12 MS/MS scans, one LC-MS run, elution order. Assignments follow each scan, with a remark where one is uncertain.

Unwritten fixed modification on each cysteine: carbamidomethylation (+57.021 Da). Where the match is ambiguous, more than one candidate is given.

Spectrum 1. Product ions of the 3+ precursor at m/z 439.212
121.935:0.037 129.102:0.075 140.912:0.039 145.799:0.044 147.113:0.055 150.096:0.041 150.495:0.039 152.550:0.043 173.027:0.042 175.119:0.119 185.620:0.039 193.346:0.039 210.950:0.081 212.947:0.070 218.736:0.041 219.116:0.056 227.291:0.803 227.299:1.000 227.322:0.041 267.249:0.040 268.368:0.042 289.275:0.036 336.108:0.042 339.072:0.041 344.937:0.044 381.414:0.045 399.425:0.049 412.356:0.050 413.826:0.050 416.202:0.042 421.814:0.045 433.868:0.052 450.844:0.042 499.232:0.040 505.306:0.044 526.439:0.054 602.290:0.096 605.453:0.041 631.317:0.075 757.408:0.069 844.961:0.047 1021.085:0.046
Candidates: unknown

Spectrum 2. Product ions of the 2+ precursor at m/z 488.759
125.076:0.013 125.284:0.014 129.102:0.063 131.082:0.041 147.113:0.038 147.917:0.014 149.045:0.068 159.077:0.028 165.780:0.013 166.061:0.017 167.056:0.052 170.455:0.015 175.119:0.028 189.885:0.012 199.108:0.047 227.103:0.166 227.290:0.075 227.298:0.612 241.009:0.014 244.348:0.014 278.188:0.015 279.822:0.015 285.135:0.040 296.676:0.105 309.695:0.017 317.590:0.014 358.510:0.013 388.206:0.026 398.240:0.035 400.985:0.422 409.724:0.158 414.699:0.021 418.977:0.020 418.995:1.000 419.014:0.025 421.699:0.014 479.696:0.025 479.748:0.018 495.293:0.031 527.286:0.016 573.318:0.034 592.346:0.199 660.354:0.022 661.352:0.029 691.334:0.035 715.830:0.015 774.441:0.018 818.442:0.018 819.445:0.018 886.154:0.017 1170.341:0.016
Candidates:
- SAPEPPPPGK, 99%
Monoisotopic mass: 975.5025 Da; Taxon: Homo sapiens; Residues the ladder does not order: S1-A2, P3-E4, P7-G9
Identified fragments:
129.102 y1-18
131.082 a2
147.113 y1
159.077 b2
296.676 y6^2
398.240 y4
409.724 y8^2
495.293 y5
592.346 y6
818.442 y8
819.445 y8+i

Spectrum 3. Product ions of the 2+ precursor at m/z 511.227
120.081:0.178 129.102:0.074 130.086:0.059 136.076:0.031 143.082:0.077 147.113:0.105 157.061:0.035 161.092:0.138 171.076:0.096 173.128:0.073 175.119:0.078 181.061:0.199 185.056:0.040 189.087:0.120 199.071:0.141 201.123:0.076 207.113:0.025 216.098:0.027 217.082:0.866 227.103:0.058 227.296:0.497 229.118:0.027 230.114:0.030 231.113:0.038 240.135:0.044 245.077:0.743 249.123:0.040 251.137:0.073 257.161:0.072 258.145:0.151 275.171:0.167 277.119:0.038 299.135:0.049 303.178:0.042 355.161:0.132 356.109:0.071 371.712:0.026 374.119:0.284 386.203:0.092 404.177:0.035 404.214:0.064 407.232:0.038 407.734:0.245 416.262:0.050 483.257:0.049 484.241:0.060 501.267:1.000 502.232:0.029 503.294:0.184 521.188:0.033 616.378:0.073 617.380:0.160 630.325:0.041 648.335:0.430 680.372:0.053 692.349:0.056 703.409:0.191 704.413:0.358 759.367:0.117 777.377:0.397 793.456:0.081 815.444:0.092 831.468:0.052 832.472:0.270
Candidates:
- DEEFPEQK, 99%
Monoisotopic mass: 1020.4400 Da; Taxon: Homo sapiens; Residues the ladder does not order: D1-E2
Identified fragments:
120.081 immonium F
129.102 y1-18
130.086 y1-17
147.113 y1
217.082 a2
227.103 int(PE)
245.077 b2
249.123 int(EF-28)
251.137 y4^2
257.161 y2-18
258.145 y2-17
275.171 y2
277.119 int(EF)
355.161 int(PEQ)
356.109 b3-18
374.119 b3
386.203 y3-18
404.214 y3
483.257 y4-18
484.241 y4-17
501.267 y4
502.232 int(FPEQ)
521.188 b4
630.325 y5-18
648.335 y5
759.367 y6-18
777.377 y6

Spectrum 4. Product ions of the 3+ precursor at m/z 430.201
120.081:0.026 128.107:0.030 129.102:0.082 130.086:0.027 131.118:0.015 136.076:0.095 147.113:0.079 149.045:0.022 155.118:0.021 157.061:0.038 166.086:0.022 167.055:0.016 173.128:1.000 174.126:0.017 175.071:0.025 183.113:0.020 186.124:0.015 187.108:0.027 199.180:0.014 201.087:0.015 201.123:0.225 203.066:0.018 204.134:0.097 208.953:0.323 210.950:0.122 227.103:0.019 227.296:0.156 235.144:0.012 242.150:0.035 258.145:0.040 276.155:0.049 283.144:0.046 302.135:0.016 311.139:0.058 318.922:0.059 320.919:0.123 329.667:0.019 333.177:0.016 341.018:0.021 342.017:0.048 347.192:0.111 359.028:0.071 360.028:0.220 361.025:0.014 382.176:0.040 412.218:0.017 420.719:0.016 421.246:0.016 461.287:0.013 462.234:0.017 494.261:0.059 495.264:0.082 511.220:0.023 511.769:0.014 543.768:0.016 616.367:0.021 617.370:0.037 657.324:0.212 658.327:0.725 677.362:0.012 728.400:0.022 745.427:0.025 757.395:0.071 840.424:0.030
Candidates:
- SDVM[Oxidation]YTDWKK, 90%
Monoisotopic mass: 1287.5805 Da; Taxon: Homo sapiens; Residues the ladder does not order: S1-D2, T6-D7, W8-K9
Identified fragments:
129.102 y1-18
130.086 y1-17
136.076 immonium Y
147.113 y1
175.071 a2
203.066 b2
302.135 b3
420.719 y6^2
461.287 y3
511.769 y8-64^2
543.768 y8^2
677.362 y5
840.424 y6

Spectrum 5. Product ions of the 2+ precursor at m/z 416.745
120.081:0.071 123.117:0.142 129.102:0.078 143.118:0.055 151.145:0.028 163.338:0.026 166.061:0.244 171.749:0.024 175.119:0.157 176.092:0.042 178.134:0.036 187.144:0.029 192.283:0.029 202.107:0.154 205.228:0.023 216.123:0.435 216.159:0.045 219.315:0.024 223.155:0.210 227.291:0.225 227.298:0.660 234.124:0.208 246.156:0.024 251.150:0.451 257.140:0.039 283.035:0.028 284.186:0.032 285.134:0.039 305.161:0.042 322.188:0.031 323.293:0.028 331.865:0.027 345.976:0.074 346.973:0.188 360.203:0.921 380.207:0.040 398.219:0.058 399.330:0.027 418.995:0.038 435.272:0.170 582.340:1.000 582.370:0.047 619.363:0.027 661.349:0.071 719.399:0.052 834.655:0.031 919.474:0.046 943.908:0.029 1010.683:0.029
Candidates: not identified

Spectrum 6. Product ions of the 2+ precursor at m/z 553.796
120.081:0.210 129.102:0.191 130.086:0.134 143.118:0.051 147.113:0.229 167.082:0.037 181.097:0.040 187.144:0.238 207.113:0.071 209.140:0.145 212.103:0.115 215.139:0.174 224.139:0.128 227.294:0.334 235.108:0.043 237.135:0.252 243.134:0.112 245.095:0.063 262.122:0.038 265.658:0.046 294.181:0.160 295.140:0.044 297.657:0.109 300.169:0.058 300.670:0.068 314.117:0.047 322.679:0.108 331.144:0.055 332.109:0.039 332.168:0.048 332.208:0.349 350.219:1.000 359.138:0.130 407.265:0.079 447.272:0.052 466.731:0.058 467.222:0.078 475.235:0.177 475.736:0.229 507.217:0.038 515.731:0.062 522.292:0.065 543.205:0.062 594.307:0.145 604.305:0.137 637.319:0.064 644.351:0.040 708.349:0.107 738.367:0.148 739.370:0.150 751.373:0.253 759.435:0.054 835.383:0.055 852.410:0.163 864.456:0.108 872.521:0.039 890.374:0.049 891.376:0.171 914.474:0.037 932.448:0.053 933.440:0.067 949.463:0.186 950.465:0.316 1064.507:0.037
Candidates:
- ELIFQETAR, 60%
- other, 40%
Identified fragments:
120.081 immonium F
215.139 a2
243.134 b2
604.305 y5
751.373 y6
864.456 y7
914.474 b8-18
Probably mixed in: HVIPM[Oxidation]NPNTDDLFK (3+), giving y1 147.113, b2 237.135, y2 294.181, b3 350.219, y3 407.265, b4 447.272, y4 522.292, b5 594.307, y5 637.319, b6 708.349, y6 738.367, y7 852.410, y8 949.463

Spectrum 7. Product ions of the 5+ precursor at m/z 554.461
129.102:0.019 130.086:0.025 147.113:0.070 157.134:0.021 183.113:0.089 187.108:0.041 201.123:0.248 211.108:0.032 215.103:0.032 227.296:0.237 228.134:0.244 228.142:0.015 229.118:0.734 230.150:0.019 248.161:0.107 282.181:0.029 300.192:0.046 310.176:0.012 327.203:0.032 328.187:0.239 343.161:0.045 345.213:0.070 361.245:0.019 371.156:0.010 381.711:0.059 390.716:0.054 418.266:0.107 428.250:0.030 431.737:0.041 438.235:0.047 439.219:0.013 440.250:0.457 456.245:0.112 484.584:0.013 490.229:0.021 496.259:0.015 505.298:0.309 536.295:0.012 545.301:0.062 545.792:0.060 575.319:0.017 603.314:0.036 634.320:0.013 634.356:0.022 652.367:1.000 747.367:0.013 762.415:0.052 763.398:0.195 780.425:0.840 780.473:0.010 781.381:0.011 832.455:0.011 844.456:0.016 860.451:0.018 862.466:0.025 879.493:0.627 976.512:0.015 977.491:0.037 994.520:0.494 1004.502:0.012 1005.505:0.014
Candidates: no peptide assigned

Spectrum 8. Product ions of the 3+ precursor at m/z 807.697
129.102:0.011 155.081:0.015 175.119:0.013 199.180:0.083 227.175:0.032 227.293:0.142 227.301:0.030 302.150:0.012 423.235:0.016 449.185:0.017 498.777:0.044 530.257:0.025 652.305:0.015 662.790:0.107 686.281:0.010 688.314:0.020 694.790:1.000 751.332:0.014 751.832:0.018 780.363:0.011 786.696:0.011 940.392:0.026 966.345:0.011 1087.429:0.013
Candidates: no peptide assigned
A peptide near this m/z would explain some peaks: IIPGFM[Oxidation]CQGGDFTR (2+), giving y1 175.119, b2 227.175, y3 423.235, y6 652.305, y7 780.363, y8 940.392, y9 1087.429

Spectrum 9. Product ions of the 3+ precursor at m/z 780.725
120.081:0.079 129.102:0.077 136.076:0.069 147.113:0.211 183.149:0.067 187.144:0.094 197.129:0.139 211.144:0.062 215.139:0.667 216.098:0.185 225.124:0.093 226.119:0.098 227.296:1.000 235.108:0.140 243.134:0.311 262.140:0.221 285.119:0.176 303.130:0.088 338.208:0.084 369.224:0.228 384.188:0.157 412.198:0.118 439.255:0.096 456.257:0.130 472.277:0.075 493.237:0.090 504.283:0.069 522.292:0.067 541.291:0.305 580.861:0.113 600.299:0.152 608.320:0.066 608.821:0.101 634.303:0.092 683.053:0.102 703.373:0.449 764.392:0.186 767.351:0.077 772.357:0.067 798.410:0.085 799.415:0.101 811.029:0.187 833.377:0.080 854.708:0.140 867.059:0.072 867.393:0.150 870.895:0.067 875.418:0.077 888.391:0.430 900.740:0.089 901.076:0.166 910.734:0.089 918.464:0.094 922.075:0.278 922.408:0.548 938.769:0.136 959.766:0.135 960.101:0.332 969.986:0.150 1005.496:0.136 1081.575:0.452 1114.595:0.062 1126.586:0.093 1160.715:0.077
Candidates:
- SQSVPGAWPGASPLSSQPLSGSSR, 90%
Monoisotopic mass: 2339.1506 Da; Taxon: Homo sapiens; Residues the ladder does not order: S1-Q2, P5-W8, P9-S12, P13-L14, S16-Q17, P18-L19, S20-R24
Identified fragments:
216.098 b2
285.119 b3-18
303.130 b3
384.188 b4-18
493.237 y5
608.320 y12^2
703.373 y7
764.392 y16^2
918.464 y9
969.986 y20^2
1005.496 y10
Probably mixed in: DTLTSRPAQGVVTTLENVSPPR (3+), giving y3 369.224, y4 456.257, y7 798.410, b11 1126.586

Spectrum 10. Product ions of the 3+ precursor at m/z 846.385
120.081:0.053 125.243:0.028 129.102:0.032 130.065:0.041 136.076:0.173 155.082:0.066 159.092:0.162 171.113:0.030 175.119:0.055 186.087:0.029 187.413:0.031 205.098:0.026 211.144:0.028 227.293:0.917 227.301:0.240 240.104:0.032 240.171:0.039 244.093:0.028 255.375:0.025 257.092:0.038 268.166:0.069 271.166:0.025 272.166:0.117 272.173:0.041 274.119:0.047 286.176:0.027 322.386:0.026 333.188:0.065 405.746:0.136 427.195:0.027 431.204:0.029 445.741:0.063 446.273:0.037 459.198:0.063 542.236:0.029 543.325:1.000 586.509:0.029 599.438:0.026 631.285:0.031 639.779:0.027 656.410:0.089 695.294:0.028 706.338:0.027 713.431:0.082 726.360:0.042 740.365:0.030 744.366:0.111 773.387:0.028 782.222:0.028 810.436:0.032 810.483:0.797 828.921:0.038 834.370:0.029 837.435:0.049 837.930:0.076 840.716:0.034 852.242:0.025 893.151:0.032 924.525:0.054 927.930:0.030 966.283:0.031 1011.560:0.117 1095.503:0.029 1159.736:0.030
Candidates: not identified

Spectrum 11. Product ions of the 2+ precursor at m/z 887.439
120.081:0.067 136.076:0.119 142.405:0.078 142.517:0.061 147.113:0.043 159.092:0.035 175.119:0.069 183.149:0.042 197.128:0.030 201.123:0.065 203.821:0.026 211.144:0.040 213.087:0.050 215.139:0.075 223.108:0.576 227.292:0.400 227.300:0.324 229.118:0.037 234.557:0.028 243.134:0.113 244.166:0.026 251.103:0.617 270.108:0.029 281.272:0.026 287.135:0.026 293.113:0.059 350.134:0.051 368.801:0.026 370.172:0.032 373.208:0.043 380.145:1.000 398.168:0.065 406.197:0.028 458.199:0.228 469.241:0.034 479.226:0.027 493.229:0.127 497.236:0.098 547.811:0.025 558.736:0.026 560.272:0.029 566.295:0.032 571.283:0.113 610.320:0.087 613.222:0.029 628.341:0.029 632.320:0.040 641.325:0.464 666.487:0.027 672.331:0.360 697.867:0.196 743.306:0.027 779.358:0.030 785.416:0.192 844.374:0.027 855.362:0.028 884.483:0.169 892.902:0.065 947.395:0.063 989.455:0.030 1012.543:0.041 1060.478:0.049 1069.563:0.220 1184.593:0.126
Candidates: unidentified

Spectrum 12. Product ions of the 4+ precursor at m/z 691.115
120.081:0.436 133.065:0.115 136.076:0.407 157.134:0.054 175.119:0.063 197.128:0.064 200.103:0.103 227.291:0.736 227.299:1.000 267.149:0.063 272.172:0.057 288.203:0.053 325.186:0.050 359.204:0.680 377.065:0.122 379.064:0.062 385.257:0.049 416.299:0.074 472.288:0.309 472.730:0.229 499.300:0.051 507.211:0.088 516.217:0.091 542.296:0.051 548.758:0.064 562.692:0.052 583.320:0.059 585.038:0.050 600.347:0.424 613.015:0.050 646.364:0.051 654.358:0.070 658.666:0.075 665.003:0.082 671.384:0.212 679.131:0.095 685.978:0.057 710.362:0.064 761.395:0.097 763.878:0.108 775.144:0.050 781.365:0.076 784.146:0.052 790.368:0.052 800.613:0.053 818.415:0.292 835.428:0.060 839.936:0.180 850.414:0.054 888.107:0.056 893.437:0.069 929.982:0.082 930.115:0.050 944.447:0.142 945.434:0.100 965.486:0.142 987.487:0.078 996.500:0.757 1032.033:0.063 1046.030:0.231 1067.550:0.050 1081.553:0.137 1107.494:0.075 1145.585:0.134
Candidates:
- LDLERETIELVHTEPTDVAQLPSR, 90%
Monoisotopic mass: 2760.4294 Da; Taxon: Homo sapiens; Residues the ladder does not order: L1-E14, P15-D17, P22-S23
Identified fragments:
175.119 y1
359.204 y3
472.288 y4
542.296 y10^2
583.320 y5-17
600.347 y5
654.358 y6-17
671.384 y6
839.936 b14^2
929.982 b16-18^2
987.487 b17-18^2
996.500 b17^2
1046.030 b18^2
1081.553 b19^2
1145.585 b20^2

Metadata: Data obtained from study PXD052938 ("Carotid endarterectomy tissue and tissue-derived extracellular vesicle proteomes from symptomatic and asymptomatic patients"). The sample derives from Homo sapiens. The proteins were cleaved with trypsin. Mass spectrometer: Orbitrap Exploris 480. Fragmentation method: HCD.